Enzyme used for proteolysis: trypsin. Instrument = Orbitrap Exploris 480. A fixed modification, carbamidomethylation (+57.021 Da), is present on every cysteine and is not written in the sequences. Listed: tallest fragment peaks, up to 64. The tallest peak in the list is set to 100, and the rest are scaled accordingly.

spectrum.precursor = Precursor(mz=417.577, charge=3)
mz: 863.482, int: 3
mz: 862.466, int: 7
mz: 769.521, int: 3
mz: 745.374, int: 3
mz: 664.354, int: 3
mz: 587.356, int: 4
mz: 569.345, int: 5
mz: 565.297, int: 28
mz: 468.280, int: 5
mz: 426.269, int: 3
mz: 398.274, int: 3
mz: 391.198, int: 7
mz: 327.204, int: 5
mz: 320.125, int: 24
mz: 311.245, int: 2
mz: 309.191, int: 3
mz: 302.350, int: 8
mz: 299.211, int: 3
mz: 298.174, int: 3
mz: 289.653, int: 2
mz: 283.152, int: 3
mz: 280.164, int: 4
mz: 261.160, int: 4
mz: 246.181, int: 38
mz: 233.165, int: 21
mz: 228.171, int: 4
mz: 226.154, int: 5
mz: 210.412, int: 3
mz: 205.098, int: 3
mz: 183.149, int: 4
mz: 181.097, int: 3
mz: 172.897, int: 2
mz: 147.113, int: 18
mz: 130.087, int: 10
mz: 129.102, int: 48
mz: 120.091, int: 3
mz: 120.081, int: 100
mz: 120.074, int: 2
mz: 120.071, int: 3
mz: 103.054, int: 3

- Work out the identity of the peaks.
  147.113 y1, 246.181 y2, 565.297 y5, 283.152 y5^2, 862.466 y8, 261.160 b2, 587.356 b5, 129.102 y1-H2O, 130.087 y1-NH3, 228.171 y2-H2O, 569.345 b5-H2O, 233.165 a2, 205.098 internal-FG, 226.154 internal-KP, 280.164 internal-PTV-H2O, 298.174 internal-PTV, 309.191 internal-KPT-H2O, 320.125 internal-FGD, 327.204 internal-KPT, 426.269 internal-KPTV, 120.081 immonium F

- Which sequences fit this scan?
  FIKPTVFGDVK
Assignment confidence: 99%

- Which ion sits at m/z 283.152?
  The peak at m/z 283.152 belongs to y5^2, i.e. the last 5 residues (FGDVK), charge 2+.

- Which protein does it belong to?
  Potassium-activated aldehyde dehydrogenase, mitochondrial (ALD4, P46367), residues 402 to 412.

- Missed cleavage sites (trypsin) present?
  There are none.